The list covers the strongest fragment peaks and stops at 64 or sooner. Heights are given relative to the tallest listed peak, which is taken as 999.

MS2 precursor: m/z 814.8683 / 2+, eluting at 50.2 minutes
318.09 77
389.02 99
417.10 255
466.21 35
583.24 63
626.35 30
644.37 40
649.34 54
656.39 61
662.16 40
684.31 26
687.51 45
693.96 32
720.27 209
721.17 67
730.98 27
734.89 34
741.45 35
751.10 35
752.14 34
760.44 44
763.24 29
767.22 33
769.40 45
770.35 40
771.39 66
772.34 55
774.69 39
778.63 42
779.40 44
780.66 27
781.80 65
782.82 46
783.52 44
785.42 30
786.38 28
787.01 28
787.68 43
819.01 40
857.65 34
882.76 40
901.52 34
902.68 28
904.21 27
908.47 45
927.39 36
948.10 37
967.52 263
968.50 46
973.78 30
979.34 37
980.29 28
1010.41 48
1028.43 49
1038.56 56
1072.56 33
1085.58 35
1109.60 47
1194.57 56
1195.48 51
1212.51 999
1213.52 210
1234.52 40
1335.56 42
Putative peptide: (+42.01)-M(+15.99)QVPSTSDC(+57.02)VATFK - high
Mods: acetylation on the N-terminus, oxidation on M1 and carbamidomethylation on C9
Chemical formula: C68H109N17O25S2
Monoisotopic mass: 1627.7222 Da
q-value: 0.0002
Taxon: Trypanosoma cruzi
Neutral mass: 1627.722 Da
Fragment ions:
318.09: b(2)
389.02: a(3)
417.10: b(3)
466.21: y(4)
583.24: b(5)-H2O
684.31: b(6)-H2O
720.27: y(13) 2+
771.39: b(7)-H2O
904.21: b(8)
927.39: y(8)
1010.41: y(9)-H2O
1028.43: y(9)
1194.57: y(11)-H2O
1212.51: y(11)
1213.52: y(11) iso1
1234.52: b(11)
1335.56: b(12)

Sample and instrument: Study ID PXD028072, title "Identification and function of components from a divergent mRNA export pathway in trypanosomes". Derived from Trypanosoma cruzi Dm28c. The sample: strain: Dm28c; genotype: wild type. Protease for the digest: trypsin. Instrument = LTQ Orbitrap XL ETD. MS2 resolution: low (0.5 m/z tolerance).